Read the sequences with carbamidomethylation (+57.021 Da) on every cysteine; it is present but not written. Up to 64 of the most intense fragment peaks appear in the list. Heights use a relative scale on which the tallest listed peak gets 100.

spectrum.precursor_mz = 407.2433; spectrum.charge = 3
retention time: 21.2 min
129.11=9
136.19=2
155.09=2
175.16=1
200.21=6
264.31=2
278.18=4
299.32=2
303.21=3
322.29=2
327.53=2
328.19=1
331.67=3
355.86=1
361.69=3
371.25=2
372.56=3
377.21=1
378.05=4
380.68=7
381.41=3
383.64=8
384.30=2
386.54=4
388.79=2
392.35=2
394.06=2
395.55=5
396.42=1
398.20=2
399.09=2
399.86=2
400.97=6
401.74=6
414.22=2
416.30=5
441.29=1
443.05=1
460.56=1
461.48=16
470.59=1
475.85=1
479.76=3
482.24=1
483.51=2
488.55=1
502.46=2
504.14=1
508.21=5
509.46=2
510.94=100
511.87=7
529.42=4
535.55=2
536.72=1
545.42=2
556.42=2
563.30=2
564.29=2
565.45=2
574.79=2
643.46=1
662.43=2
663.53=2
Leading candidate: AKVDYNLLKR
Reliability: 99%
PTMs: none; Molecular formula: C55H94N16O15; Bond coverage: 7 of 9; Organism: Eubacterium limosum; Neutral mass: 1218.708 Da; Order not shown by the fragments: A1-K2, K9-R10
Ions assigned:
y2	303.21
y3	416.30
y4	529.42
y5++	322.29
y7++	461.48
y8++	510.94
b2	200.21
b4	414.22

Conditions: Biological source: Eubacterium limosum. The sample: strain: ATCC 8486; material: cells; medium: defined medium with 50 mM proline betaine; treatment: growth substrate proline betaine. Enzyme used for proteolysis: trypsin. The mass spectrometer was Orbitrap Fusion. Fragments were measured at unit resolution, so match them within 0.5 m/z.